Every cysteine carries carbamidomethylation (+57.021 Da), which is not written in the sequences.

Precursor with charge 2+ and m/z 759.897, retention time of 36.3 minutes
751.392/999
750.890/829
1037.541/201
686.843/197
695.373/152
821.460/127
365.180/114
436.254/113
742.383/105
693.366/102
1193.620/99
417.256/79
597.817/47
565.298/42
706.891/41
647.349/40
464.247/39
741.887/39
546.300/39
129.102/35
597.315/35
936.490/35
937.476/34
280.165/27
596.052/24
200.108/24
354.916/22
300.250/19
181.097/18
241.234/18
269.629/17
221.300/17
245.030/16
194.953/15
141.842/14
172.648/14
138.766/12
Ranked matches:
  EPVGVTDKFENRK (99%)
Modifications: none; Molecular formula: C66H107N19O22; Cleavages seen: 9 of 12; Neutral mass: 1517.779 Da
Matched peaks: 417.26 -> y3 | 546.30 -> y4 | 693.37 -> y5 | 821.46 -> y6 | 936.49 -> y7 | 1037.54 -> y8 | 1193.62 -> y10 | 597.32 -> y10++ | 695.37 -> y12++ | 686.84 -> b12++ | 129.10 -> y1-H2O | 365.18 -> b4-H2O | 464.25 -> b5-H2O | 565.30 -> b6-H2O | 750.89 -> prec-H2O++ | 751.39 -> prec-NH3++ | 597.82 -> y10++ iso1

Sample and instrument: The specimen is from Homo sapiens. Fragmentation was done with HCD.